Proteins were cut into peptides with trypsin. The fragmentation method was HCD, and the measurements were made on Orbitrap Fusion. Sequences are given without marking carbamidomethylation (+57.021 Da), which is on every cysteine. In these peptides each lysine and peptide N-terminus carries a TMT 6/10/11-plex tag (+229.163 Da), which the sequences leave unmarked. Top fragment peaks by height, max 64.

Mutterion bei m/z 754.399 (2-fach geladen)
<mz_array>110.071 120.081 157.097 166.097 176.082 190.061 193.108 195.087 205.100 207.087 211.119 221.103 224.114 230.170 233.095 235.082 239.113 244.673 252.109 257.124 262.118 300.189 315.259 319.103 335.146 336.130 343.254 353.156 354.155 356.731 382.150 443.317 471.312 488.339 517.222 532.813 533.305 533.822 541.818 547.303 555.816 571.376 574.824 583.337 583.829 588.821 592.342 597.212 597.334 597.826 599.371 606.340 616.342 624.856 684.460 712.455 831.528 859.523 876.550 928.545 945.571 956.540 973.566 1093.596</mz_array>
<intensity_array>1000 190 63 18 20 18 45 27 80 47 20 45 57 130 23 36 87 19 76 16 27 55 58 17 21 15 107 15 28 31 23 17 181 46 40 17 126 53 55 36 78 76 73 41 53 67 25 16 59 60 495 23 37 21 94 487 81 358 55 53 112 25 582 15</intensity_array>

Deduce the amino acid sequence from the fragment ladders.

The precursor ion (m/z 754.399, charge 2+) has a neutral mass of 1506.783 Da.

b series | from N-terminus | start H+ (1.007):
b1 343.254: +342.247 = L/I with the terminal +229.16
b2 471.312: +128.058 = Q
b3 599.371: +128.059 = Q
b4 712.455: +113.084 = L/I
b5 859.523: +147.068 = F
b6 973.566: +114.043 = N
From the last b ion to the whole peptide (MH+ - H2O): 516.21 = a gap, not read here

Putting the steps together: LQQLFN<gap 516.21>. This is not a full sequence. L stands for leucine or isoleucine, which have the same mass.

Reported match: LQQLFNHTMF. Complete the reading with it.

HTMF accounts for the 516.21 gap (calc. 516.215).
Total: 1506.786 Da calculated, 1506.783 Da from the precursor.

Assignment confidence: very high
Identified fragments: 343.254 is b1 +L, 471.312 is b2 +Q, 599.371 is b3 +Q, 712.455 is b4 +L, 859.523 is b5 +F, 973.566 is b6 +N, 555.816 is b7++ +H, 606.340 is b8++ +T, 517.222 is y4-H2O, 956.540 is b6-NH3, 1093.596 is b7-NH3, 547.303 is b7-NH3++, 597.334 is b8-H2O++, 597.826 is b8-NH3++, 315.259 is a1, 443.317 is a2, 571.376 is a3, 684.460 is a4, 831.528 is a5, 945.571 is a6, 205.100 is int(TM-CO), 211.119 is int(HT-CO), 221.103 is int(HT-H2O), 224.114 is int(NH-CO), 233.095 is int(TM), 239.113 is int(HT), 252.109 is int(NH), 257.124 is int(QQ), 262.118 is int(FN), 335.146 is int(NHT-H2O), 353.156 is int(NHT), 110.071 is imm. H, 120.081 is imm. F, 230.170 is cleaved tag